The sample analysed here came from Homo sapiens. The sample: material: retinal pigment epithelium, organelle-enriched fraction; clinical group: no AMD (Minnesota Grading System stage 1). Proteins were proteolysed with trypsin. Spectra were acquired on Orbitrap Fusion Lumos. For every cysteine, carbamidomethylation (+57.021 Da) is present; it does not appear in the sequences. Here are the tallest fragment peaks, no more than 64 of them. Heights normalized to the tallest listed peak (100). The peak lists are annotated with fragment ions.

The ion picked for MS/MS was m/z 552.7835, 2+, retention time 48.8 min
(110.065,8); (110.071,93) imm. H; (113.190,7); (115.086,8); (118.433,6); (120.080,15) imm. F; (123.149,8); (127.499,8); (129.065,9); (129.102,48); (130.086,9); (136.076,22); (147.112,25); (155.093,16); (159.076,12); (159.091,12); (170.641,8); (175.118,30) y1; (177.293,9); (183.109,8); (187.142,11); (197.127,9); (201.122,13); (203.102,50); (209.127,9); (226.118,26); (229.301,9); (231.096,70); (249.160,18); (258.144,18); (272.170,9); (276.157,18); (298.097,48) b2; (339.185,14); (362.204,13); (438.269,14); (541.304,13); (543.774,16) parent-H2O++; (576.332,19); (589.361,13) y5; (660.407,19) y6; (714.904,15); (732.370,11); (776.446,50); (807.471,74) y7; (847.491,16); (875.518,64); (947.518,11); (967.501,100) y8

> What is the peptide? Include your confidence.
HCFASLLTR (prob. 0.99)

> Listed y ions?
y1, y5, y6, y7 and y8.